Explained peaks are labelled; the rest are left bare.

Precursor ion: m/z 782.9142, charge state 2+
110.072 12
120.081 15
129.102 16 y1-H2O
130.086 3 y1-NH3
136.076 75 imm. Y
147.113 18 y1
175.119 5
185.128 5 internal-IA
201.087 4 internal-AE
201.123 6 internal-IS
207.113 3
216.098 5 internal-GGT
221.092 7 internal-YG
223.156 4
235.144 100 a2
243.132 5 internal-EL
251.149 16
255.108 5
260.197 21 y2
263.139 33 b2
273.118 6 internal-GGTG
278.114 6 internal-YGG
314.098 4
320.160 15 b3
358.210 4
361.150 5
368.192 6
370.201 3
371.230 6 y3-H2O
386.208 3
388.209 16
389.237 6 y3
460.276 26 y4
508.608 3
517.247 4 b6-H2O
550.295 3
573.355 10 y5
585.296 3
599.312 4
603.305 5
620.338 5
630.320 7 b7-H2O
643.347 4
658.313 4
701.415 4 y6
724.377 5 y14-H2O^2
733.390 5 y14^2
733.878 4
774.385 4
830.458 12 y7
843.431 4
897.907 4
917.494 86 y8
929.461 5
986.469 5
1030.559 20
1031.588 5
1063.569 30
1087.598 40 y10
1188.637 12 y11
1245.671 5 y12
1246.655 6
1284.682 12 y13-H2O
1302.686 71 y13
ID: VYGGTGISEQIAELK
Est. probability: 99%
Molecular formula: C69H113N17O24 | Calculated mass: 1563.8144 Da | Error: -0.4 ppm | Backbone bonds with an ion: 13 of 14 | Source protein: Probable ATP-dependent RNA helicase DDX46 (DDX46, Q7L014) | Location: 479-493 | Species: Homo sapiens | Residues whose order the peaks leave open: G6-I7

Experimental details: Organism(s): Homo sapiens. Conditions of this sample: strain: K562; treatment: none (nuclear proteome); extract: nuclear extract, FASP digest; method: label-free, SAX fractionation; fraction: SAX pH 6. MS/MS fragmentation: HCD.